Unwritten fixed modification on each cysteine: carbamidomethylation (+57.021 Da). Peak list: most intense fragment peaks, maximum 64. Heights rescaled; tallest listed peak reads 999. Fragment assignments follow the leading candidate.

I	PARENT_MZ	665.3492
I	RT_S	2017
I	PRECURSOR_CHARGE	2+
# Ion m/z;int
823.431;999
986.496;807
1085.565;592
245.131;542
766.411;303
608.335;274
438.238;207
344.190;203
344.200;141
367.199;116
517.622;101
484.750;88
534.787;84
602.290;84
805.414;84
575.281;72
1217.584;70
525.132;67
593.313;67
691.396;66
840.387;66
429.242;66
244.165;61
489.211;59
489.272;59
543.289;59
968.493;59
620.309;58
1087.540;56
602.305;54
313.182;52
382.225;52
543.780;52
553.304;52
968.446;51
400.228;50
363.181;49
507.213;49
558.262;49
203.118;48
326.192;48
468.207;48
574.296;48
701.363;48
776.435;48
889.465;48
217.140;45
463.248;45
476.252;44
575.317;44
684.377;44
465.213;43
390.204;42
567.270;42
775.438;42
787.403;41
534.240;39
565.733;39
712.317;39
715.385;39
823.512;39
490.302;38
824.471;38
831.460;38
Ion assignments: 367.199 = y3 +YGK | 438.238 = y4 +A | 608.335 = y6 +GL | 766.411 = y8 +TG | 823.431 = y9 +G | 986.496 = y10 +Y | 1085.565 = y11 +V | 543.289 = y11(2+) | 245.131 = b2 +LM | 344.200 = b3 +V | 805.414 = y9-18 | 968.493 = y10-18 | 484.750 = y10-18(2+) | 326.192 = b3-18 | 217.140 = a2
Proposed peptide: LMVYGTGGLAYGK
Estimated probability: 0.99
Other contenders: -
Elemental formula: C61H96N14O17S | Matched intensity: 61% | Backbone bonds with an ion: 7 of 12 | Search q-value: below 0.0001 | Source protein: Omp31-1, outer membrane protein, 31 kDa (omp31-1, F8WJS1) | Measured neutral mass: 1328.684 Da | Stretches of unproven order: L1-M2, T6-G7, G8-L9, Y11-K13

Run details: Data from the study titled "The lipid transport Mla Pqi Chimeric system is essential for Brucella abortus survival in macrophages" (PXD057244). The biological source of the sample is Brucella abortus. Recorded for this sample: material: cell lysate; extract: Strep-tag affinity pull-down of MpcA (MagStrep XT beads). Digestion protease: trypsin. Acquired on timsTOF Pro.